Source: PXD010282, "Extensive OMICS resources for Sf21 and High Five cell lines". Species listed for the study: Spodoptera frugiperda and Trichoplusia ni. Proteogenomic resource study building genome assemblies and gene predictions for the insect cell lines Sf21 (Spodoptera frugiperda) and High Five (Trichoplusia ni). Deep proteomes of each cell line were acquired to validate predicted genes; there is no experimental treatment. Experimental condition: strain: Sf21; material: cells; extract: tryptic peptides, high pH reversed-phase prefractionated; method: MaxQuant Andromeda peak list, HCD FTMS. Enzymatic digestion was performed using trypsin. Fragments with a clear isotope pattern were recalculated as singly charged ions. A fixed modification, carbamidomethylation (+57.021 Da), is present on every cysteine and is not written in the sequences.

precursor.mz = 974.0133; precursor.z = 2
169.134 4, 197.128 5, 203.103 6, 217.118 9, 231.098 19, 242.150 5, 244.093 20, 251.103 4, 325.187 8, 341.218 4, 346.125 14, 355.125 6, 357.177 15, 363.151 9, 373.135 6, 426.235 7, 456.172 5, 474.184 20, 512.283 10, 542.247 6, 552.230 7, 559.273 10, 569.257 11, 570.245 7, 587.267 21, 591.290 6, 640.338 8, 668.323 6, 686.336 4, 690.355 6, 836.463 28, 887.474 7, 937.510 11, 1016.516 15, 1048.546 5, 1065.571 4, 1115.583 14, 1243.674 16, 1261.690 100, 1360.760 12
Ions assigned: 169.134 -> internal VP-CO; 197.128 -> internal VP; 203.103 -> a2; 231.098 -> b2; 242.150 -> internal QL; 244.093 -> internal DQ; 325.187 -> internal PVQ; 341.218 -> internal QLV; 346.125 -> b3; 355.125 -> internal EDQ-H2O; 357.177 -> internal DQL; 373.135 -> internal EDQ; 426.235 -> internal PVQT; 456.172 -> b4-H2O; 474.184 -> b4; 512.283 -> y4; 559.273 -> a5; 569.257 -> b5-H2O; 570.245 -> b5-NH3; 587.267 -> b5; 591.290 -> internal PVQHE; 640.338 -> y5; 668.323 -> b6-H2O; 686.336 -> b6; 690.355 -> internal PVQHEV; 836.463 -> y7; 937.510 -> y8; 1048.546 -> y9-NH3; 1065.571 -> y9; 1243.674 -> y11-H2O; 1261.690 -> y11; 1360.760 -> y12
Sequence: TEDQLVPVQTPVQHEVK (prob. 99%)
Formula: C85H139N23O29; Share of listed intensity explained: 85%; Bonds covered: 10 of 16; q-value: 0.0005; Observed mass: 1946.012 Da